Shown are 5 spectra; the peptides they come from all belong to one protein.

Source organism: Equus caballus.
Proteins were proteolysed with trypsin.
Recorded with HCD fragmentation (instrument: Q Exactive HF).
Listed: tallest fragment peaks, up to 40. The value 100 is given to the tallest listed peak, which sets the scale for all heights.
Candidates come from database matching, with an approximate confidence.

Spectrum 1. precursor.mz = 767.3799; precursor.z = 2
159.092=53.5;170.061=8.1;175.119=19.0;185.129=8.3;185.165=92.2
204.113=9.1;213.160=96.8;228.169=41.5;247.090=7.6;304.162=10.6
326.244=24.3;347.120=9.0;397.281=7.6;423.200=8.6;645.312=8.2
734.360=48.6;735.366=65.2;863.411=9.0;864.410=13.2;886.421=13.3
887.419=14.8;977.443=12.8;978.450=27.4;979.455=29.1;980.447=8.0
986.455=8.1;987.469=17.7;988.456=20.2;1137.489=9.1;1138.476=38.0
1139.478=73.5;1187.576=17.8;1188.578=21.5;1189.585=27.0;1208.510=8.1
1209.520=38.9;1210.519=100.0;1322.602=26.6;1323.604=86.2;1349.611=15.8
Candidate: VILAC(cam)NEPFWER
Certainty: near certain, 99%
Ion assignments: 159.092 (imm W) | 175.119 (y1) | 185.165 (a2) | 213.160 (b2) | 304.162 (y2) | 326.244 (b3) | 397.281 (b4) | 423.200 (y6-H2O 2+) | 734.360 (y5) | 863.411 (y6) | 977.443 (y7) | 1137.489 (y8) | 1208.510 (y9)

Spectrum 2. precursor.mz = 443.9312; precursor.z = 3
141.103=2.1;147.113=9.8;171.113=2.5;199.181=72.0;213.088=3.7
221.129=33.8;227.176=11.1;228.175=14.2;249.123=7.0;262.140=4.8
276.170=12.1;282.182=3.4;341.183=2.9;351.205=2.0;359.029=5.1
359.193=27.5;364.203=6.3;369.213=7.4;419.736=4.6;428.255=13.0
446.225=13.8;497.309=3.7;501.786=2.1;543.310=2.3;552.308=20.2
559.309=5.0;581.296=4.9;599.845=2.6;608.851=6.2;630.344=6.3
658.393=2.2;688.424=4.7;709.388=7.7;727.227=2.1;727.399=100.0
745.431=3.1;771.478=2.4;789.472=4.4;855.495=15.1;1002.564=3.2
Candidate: LITFKPALSPDK
Certainty: near certain, 99%
Ion assignments: 147.113 (y1) | 199.181 (a2) | 213.088 (int(PD)) | 221.129 (int(TF-CO)) | 227.176 (b2) | 249.123 (int(TF)) | 262.140 (y2) | 276.170 (int(FK)) | 282.182 (int(PAL)) | 341.183 (y3-H2O) | 359.193 (y3) | 364.203 (y7 2+) | 369.213 (int(PALS)) | 419.736 (y8-NH3 2+) | 428.255 (y8 2+) | 446.225 (y4) | 501.786 (y9 2+) | 552.308 (y10 2+) | 559.309 (y5) | 581.296 (int(PALSPD)) | 599.845 (y11-H2O 2+) | 608.851 (y11 2+) | 630.344 (y6) | 709.388 (y7-H2O) | 727.399 (y7) | 771.478 (b7) | 855.495 (y8) | 1002.564 (y9)

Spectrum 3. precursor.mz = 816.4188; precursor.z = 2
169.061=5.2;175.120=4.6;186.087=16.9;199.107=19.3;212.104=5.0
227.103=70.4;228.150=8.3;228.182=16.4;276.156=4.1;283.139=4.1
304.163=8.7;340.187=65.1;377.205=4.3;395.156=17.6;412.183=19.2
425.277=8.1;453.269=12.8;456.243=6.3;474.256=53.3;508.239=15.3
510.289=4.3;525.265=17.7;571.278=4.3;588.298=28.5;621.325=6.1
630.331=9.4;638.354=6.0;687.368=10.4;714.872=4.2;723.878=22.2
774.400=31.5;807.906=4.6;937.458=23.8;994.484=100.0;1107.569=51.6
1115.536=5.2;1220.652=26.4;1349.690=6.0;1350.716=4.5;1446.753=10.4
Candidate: ANPELLGYSVNPTEK
Certainty: near certain, 99%
Ion assignments: 169.061 (b2-NH3) | 186.087 (b2) | 199.107 (int(PT)) | 212.104 (int(NP)) | 227.103 (int(PE)) | 276.156 (y2) | 283.139 (b3) | 340.187 (int(PEL)) | 377.205 (y3) | 395.156 (b4-NH3) | 412.183 (b4) | 453.269 (int(PELL)) | 456.243 (y4-H2O) | 474.256 (y4) | 508.239 (b5-NH3) | 510.289 (int(PELLG)) | 525.265 (b5) | 571.278 (y5-NH3) | 588.298 (y5) | 621.325 (b6-NH3) | 638.354 (b6) | 687.368 (y6) | 714.872 (y13-H2O 2+) | 723.878 (y13 2+) | 774.400 (y7) | 807.906 (precursor-NH3 2+) | 937.458 (y8) | 994.484 (y9) | 1107.569 (y10) | 1220.652 (y11) | 1349.690 (y12) | 1446.753 (y13)

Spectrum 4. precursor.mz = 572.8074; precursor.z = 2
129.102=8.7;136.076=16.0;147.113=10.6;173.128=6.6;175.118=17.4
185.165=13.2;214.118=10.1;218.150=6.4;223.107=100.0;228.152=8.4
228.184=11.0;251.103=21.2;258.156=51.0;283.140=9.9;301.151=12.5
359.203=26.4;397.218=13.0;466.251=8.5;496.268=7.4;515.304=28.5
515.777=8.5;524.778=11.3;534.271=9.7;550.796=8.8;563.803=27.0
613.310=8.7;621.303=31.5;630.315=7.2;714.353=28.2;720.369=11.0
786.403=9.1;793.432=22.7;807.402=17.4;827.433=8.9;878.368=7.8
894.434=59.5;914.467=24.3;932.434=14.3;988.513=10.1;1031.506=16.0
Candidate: GGVSITDRPSR
Certainty: near certain, 99%
Ion assignments: 175.118 (y1) | 214.118 (b3) | 283.140 (b4-H2O) | 301.151 (b4) | 359.203 (y3) | 466.251 (y8 2+) | 515.304 (y4) | 563.803 (precursor-H2O 2+) | 613.310 (y5-NH3) | 630.315 (b7) | 714.353 (y6-NH3) | 786.403 (b8) | 827.433 (y7-NH3) | 914.467 (y8-NH3)

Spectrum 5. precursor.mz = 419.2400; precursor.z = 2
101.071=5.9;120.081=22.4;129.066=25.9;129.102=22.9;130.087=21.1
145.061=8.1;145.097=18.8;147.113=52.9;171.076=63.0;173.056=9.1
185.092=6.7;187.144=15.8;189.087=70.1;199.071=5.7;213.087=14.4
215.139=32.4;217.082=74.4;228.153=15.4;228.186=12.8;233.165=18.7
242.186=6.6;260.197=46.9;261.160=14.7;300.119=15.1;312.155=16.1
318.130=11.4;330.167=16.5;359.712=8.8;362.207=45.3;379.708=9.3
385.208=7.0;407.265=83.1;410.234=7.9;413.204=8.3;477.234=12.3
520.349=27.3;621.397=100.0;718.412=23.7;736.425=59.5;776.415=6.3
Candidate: TDTIFLK
Certainty: near certain, 99%
Ion assignments: 120.081 (imm F) | 129.102 (y1-H2O) | 130.087 (y1-NH3) | 147.113 (y1) | 187.144 (int(TI-CO)) | 189.087 (a2) | 199.071 (b2-H2O) | 215.139 (int(TI)) | 217.082 (b2) | 233.165 (int(IF-CO)) | 242.186 (y2-H2O) | 260.197 (y2) | 261.160 (int(IF)) | 300.119 (b3-H2O) | 312.155 (int(DTI-H2O)) | 318.130 (b3) | 330.167 (int(DTI)) | 359.712 (y6-H2O 2+) | 362.207 (int(TIF)) | 407.265 (y3) | 410.234 (precursor-H2O 2+) | 413.204 (b4-H2O) | 477.234 (int(DTIF)) | 520.349 (y4) | 621.397 (y5) | 718.412 (y6-H2O) | 736.425 (y6)

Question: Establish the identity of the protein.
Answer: Amine oxidase (LOC100147151, F7CWC8).

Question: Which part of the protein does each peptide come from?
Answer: ANPELLGYSVNPTEK (159-173), TDTIFLK (247-253), LITFKPALSPDK (328-339), VILACNEPFWER (354-365), GGVSITDRPSR (370-380).

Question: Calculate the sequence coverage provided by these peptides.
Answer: 57 of 530 residues covered (11%).